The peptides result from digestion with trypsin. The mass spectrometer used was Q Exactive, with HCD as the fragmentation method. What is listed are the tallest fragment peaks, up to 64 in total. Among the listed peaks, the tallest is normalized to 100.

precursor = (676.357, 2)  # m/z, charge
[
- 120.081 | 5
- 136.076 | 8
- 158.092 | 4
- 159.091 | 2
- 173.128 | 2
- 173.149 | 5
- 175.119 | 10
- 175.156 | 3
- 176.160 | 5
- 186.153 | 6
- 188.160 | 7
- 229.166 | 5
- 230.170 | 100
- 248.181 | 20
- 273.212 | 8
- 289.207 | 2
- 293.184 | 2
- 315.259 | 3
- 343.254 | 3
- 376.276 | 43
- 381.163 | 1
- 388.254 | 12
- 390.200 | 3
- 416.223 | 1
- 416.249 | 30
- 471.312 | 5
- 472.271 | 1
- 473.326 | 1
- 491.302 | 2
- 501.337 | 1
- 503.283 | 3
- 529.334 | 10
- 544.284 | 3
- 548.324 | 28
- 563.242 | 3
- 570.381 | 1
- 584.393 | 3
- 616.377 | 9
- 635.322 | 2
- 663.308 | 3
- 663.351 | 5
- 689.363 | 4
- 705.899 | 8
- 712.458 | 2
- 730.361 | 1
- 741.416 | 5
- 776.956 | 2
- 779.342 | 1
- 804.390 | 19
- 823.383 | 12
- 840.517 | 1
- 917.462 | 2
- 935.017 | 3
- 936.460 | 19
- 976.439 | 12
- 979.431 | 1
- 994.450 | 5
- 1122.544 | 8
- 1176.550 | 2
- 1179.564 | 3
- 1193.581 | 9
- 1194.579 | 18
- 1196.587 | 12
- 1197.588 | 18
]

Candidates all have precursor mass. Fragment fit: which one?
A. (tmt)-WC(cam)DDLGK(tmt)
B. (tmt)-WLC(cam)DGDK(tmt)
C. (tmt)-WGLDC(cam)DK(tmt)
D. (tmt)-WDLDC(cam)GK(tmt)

Chosen: B ((tmt)-WLC(cam)DGDK(tmt)). b and y ions matched in the spectrum: 4 for A, 11 for B, 5 for C and 4 for D.

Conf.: 99%
Ions assigned:
159.091: W immonium
230.170: cleaved tag
376.276: y1
388.254: a1
416.249: b1
491.302: y2
501.337: a2
529.334: b2
548.324: y3
663.351: y4
689.363: b3
804.390: b4
823.383: y5
936.460: y6
976.439: b6